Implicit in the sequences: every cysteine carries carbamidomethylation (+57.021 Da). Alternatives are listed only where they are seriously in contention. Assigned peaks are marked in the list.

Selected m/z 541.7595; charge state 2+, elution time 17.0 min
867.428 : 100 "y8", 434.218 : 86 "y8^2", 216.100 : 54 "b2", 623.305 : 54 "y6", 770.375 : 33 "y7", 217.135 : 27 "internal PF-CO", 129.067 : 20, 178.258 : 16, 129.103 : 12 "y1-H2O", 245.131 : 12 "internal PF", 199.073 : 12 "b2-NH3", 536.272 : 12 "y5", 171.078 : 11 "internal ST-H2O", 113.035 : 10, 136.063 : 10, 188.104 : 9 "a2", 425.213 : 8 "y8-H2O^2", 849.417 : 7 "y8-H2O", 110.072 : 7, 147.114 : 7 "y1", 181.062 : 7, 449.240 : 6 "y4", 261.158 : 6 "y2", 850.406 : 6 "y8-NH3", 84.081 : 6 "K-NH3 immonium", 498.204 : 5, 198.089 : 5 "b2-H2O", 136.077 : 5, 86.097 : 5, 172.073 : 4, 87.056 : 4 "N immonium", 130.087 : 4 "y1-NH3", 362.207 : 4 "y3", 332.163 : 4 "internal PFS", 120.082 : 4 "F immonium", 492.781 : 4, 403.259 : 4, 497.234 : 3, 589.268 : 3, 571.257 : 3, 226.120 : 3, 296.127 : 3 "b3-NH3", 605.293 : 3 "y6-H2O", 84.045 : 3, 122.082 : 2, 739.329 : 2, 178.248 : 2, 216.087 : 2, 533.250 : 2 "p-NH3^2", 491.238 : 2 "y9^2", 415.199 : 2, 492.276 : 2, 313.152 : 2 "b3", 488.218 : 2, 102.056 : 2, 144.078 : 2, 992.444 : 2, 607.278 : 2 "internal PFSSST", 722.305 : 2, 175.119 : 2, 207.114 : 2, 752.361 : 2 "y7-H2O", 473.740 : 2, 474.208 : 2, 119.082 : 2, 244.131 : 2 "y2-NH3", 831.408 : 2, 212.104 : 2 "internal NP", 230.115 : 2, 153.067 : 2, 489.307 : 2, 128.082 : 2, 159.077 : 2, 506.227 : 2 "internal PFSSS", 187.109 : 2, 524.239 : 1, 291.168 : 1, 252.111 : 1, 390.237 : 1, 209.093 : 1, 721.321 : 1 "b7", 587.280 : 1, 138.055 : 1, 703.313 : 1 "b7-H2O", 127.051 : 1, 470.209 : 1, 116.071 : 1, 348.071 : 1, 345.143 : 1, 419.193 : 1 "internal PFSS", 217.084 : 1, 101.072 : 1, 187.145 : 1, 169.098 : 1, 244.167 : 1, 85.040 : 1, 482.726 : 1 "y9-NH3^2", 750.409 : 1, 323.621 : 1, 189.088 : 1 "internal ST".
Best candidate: TNPFSSSTNK
Certainty: very high
Mods: none
Molecular formula: C45H71N13O18
Calculated monoisotopic mass: 1081.5040 Da
Matched intensity: 74%
Protein: Protein SDA1 homolog (SDAD1, Q9NVU7)
Position in protein: 634-643
Taxon: Homo sapiens
Measured neutral mass: 1081.504 Da

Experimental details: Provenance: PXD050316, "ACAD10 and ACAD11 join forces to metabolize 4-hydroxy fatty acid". The sample was sourced from Homo sapiens. Recorded for this sample: material: cell lysate affinity pull-down; extract: anti-HA pull-down. Digestion was done with trypsin. The spectra come from Orbitrap Fusion Lumos, and fragmentation was by HCD.